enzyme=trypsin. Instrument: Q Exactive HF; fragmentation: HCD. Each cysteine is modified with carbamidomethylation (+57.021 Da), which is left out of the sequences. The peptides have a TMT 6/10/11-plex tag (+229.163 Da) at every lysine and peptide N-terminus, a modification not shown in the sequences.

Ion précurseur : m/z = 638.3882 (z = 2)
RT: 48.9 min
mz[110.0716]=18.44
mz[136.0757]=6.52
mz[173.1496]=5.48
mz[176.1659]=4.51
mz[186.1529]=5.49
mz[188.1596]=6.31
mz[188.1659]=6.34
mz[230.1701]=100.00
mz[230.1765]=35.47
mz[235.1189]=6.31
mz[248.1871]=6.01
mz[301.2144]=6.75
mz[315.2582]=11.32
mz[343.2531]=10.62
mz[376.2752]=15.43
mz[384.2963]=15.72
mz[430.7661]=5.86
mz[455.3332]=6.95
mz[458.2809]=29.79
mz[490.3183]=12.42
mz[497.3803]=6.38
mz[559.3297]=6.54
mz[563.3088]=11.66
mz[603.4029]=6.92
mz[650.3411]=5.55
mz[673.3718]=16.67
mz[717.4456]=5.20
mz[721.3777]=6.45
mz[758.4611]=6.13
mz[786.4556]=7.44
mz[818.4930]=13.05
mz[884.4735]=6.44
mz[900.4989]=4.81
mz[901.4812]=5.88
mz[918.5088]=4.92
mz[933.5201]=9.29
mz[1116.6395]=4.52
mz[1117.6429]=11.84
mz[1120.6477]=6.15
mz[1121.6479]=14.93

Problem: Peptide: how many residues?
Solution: It contains 7 residues.

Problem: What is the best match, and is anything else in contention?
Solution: IDTNLNK [99%]

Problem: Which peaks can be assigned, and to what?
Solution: 230.17 tag ion, 315.26 a1+, 343.25 b1+, 376.28 y1+, 458.28 b2+, 490.32 y2+, 559.33 b3+, 603.40 y3+, 673.37 b4+, 717.45 y4+, 758.46 a5+, 786.46 b5+, 818.49 y5+, 900.50 b6+, 933.52 y6+

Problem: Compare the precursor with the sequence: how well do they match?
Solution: The calculated m/z equals 638.3873; accordingly, the error equals +1.4 ppm.